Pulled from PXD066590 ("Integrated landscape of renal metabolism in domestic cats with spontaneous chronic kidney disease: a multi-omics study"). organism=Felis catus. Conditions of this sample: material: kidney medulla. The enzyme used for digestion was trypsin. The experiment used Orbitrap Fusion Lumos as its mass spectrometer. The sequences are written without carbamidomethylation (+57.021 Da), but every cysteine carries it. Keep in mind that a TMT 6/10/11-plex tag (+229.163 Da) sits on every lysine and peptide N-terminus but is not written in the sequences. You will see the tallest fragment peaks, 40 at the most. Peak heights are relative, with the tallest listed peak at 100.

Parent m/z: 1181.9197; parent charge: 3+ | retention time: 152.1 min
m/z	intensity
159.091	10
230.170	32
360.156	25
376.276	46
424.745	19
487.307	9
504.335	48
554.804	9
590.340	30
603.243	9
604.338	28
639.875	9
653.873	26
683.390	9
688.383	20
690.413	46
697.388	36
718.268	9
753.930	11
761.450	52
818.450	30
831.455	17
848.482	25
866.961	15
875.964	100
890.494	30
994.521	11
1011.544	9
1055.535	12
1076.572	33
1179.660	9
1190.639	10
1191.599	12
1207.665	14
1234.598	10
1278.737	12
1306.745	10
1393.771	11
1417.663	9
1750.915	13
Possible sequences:
#1 SFIRDYPVVSIEDPFDQDDWEAWQK | very high
Modified residues: only the fixed ones; Monoisotopic mass: 3542.7400 Da; Precursor mass error: -0.8 ppm; Explained intensity: 93%; Bonds covered: 17 of 24; From protein: phosphopyruvate hydratase (ENO1, A0ABI8AHC4); Protein positions: 282-306
Peak labels: b13(2+) = 875.964, y4 = 761.450, y2 = 504.335, y1 = 376.276, y3 = 690.413, b10(2+) = 697.388, y6 = 1076.572, intact tag = 230.170, b12(2+) = 818.450, y5 = 890.494, b8(2+) = 604.338, b9(2+) = 653.873, internal DPF = 360.156, b5 = 848.482, b10-H2O(2+) = 688.383, b5(2+) = 424.745, b5-NH3 = 831.455, b13-H2O(2+) = 866.961, b8 = 1207.665, b13 = 1750.915, b16(2+) = 1055.535, y7 = 1191.599, a9 = 1278.737, b10 = 1393.771, b6-NH3 = 994.521, b11(2+) = 753.930, Imm-W = 159.091, b9 = 1306.745, b8-NH3 = 1190.639, b19(2+) = 1234.598, internal PFDQDD = 718.268, y9-NH3 = 1417.663, internal PFDQD = 603.243, b6 = 1011.544, y2-NH3 = 487.307, b7(2+) = 554.804